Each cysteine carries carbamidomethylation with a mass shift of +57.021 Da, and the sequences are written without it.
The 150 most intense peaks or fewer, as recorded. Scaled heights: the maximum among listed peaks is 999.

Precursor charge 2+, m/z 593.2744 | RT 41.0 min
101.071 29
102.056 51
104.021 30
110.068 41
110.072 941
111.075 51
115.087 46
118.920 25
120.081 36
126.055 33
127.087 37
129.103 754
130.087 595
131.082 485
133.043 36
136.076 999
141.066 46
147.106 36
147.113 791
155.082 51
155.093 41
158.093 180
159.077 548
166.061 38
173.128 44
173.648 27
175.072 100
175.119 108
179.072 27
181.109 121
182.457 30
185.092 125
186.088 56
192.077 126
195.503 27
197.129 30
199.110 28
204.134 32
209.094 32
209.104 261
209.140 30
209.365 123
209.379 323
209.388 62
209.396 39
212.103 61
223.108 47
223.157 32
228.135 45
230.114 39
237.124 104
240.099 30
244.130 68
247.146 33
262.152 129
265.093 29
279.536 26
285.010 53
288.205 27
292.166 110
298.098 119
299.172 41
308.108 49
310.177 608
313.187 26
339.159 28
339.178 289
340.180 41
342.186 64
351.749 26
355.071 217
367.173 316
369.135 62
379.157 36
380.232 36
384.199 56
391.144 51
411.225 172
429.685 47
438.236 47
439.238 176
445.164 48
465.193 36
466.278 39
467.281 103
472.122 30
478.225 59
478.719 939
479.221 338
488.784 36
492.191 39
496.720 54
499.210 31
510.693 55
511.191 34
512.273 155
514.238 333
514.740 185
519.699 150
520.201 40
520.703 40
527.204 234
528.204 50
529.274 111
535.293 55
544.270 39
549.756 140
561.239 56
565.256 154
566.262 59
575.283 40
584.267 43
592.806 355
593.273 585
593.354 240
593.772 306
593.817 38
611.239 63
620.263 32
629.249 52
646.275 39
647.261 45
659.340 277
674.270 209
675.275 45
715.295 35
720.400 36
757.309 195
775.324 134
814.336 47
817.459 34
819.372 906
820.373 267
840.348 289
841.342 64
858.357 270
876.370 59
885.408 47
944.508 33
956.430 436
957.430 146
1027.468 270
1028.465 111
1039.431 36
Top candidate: SAAHCFTTYK - 99%
Elemental formula: C52H76N14O16S | Theoretical neutral mass: 1184.5284 Da | Cleavages seen: 9 of 9 | Protein match: Transmembrane protease serine 11E (TMPRSS11E, Q9UL52) | Position in protein: 229-238 | Taxon: Homo sapiens | Precursor neutral mass: 1184.534 Da
Interpreted peaks: 136.08 is immonium Y; 110.07 is immonium H; 478.72 is y7++; 819.37 is y6; 147.11 is y1; 129.10 is y1-H2O; 310.18 is y2; 130.09 is y1-NH3; 593.27 is prec++; 159.08 is b2; 131.08 is a2; 956.43 is y7; 479.22 is y7++ M+1; 514.24 is y8++; 367.17 is b4; 593.77 is prec++ M+1; 339.18 is a4; 659.34 is y5; 1027.47 is y8; 858.36 is b8-H2O; 820.37 is y6 M+1; 209.10 is internal-AH; 527.20 is b5; 674.27 is b6; 757.31 is b7-H2O; 514.74 is y8++ M+1; 411.23 is y3; 512.27 is y4; 957.43 is y7 M+1; 549.76 is y9++; 775.32 is b7; 181.11 is internal-AH-CO; 298.10 is internal-HC; 1028.47 is y8 M+1; 292.17 is y2-H2O; 369.14 is internal-AHC; 212.10 is b3-H2O; 876.37 is b8; 111.08 is immonium H M+1; 528.20 is b5 M+1; 308.11 is internal-CF; 445.16 is internal-HCF; 429.69 is b8-H2O++; 141.07 is b2-H2O; 675.28 is b6 M+1; 584.27 is prec-H2O++; 340.18 is a4 M+1; 230.11 is b3; 646.28 is a6; 379.16 is b7-H2O++; 1039.43 is b9; 120.08 is immonium F; 133.04 is immonium C(cam); 499.21 is a5

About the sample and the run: The sample originates from Homo sapiens. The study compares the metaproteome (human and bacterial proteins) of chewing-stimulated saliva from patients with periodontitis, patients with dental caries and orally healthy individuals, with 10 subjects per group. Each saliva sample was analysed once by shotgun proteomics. Conditions of this sample: material: stimulated saliva; extract: LysC and trypsin digest; method: nano-LC C18 reversed phase, Q Exactive HF, top12 DDA HCD. Fragment ions were generated by HCD.